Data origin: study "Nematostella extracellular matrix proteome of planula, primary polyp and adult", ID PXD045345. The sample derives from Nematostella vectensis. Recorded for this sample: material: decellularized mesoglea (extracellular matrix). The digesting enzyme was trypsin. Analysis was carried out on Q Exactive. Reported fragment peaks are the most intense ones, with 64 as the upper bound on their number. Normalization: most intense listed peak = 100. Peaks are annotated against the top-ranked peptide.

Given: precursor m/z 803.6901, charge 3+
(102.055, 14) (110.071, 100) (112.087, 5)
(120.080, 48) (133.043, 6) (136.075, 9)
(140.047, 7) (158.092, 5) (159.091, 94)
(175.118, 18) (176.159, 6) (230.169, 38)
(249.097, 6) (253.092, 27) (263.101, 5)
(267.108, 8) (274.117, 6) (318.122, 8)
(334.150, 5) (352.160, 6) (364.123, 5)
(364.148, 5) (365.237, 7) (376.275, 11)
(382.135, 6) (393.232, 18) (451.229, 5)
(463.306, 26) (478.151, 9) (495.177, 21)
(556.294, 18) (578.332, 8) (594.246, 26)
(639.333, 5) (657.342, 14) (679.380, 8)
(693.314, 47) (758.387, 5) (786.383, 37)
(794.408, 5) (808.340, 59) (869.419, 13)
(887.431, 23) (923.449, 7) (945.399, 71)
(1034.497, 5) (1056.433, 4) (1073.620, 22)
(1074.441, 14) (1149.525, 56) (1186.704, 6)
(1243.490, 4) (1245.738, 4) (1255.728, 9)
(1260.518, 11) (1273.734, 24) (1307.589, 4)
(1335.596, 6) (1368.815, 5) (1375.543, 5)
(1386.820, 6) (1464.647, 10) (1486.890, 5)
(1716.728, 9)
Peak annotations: 102.055: Imm-E | 110.071: Imm-H | 112.087: Imm-R-NH3 | 120.080: Imm-F | 133.043: Imm-C(cam) | 136.075: Imm-Y | 158.092: y1-NH3 | 159.091: Imm-W | 175.118: y1 | 230.169: whole tag | 249.097: EH-H2O internal | 253.092: HD internal | 263.101: FD internal | 267.108: EH internal | 318.122: y2-NH3 | 352.160: HDV internal | 364.123: EHD-H2O internal | 364.148: TFD internal | 365.237: a1 | 382.135: EHD internal | 393.232: b1 | 451.229: HDVV internal | 478.151: y3-NH3 | 495.177: y3 | 556.294: b2 | 594.246: y4 | 639.333: b3-H2O | 657.342: b3 | 693.314: y5 | 758.387: a4 | 786.383: b4 | 808.340: y6 | 869.419: b5-H2O | 887.431: b5 | 945.399: y7 | 1034.497: b6 | 1056.433: y8-H2O | 1074.441: y8 | 1149.525: b7 | 1243.490: y9-NH3 | 1260.518: y9 | 1335.596: b8 | 1375.543: y10 | 1464.647: b9 | 1716.728: b11
Top hit: [TMT6plex]-YYTETFDWEHDVVC[Carbamidomethyl]C[Carbamidomethyl]R 0.99
Modifications: a TMT 6/10/11-plex tag on the N-terminus, carbamidomethylation on C14 and carbamidomethylation on C15
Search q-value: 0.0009
Protein's organism: Nematostella vectensis
Observed mass: 2408.048 Da